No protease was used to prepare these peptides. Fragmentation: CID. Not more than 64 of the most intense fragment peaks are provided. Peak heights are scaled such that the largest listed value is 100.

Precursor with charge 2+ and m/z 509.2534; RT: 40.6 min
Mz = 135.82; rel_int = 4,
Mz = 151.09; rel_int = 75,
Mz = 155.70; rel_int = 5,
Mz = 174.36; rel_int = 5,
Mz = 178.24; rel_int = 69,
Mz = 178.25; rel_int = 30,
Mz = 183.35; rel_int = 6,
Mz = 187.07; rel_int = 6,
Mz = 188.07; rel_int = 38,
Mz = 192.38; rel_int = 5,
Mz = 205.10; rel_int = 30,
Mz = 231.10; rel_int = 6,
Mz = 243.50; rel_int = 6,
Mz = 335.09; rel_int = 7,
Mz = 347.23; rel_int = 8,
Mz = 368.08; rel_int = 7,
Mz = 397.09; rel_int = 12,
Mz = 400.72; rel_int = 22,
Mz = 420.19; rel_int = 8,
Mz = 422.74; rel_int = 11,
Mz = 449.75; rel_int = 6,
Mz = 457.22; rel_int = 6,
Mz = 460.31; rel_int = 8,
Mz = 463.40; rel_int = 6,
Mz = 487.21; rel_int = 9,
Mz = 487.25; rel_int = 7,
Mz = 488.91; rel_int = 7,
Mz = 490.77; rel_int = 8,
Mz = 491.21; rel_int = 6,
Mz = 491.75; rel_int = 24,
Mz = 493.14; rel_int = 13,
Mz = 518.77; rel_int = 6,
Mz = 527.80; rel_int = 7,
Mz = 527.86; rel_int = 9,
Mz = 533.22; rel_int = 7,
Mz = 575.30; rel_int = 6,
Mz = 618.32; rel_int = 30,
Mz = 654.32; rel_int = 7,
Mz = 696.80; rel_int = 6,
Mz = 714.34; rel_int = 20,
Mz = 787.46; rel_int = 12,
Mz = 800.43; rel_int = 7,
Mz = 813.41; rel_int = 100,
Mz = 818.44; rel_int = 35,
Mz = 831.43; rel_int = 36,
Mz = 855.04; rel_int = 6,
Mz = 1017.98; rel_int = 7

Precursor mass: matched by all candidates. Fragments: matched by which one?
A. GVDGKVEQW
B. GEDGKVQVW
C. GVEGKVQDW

Final answer: B, GEDGKVQVW.

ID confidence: 99%
Peak assignments:
- b2, 187.07
- y1, 205.10
- b5, 487.21
- b7, 714.34
- b8, 813.41
- y7, 831.43